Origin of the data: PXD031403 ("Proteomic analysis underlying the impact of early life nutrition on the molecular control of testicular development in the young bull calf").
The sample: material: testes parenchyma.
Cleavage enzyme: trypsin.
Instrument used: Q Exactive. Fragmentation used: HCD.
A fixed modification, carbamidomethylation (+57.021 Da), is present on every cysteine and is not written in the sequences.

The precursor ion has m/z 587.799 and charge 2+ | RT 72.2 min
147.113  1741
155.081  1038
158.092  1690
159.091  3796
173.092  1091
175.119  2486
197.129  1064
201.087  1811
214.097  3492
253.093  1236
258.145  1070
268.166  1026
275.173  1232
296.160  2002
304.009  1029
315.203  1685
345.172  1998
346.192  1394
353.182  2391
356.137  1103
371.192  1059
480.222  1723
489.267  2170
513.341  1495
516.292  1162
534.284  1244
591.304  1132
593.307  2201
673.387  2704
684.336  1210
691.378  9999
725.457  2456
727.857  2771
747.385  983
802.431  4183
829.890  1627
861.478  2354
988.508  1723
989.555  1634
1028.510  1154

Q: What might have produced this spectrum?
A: WWEAIDVQK
Reliability: 99%

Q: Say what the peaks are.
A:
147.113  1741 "y1"
155.081  1038 "?"
158.092  1690 "?"
159.091  3796 "imm W"
173.092  1091 "?"
175.119  2486 "?"
197.129  1064 "?"
201.087  1811 "?"
214.097  3492 "?"
253.093  1236 "?"
258.145  1070 "y2-NH3"
268.166  1026 "?"
275.173  1232 "y2"
296.160  2002 "?"
304.009  1029 "?"
315.203  1685 "?"
345.172  1998 "a2"
346.192  1394 "?"
353.182  2391 "?"
356.137  1103 "?"
371.192  1059 "?"
480.222  1723 "?"
489.267  2170 "y4"
513.341  1495 "?"
516.292  1162 "?"
534.284  1244 "?"
591.304  1132 "?"
593.307  2201 "?"
673.387  2704 "y6"
684.336  1210 "?"
691.378  9999 "?"
725.457  2456 "?"
727.857  2771 "?"
747.385  983 "?"
802.431  4183 "y7"
829.890  1627 "?"
861.478  2354 "?"
988.508  1723 "y8"
989.555  1634 "?"
1028.510  1154 "?"

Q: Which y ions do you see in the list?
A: y1, y2, y4, y6, y7 and y8.

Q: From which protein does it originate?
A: Alpha-mannosidase (MAN2A1, F1N7T2), residues 223 to 231.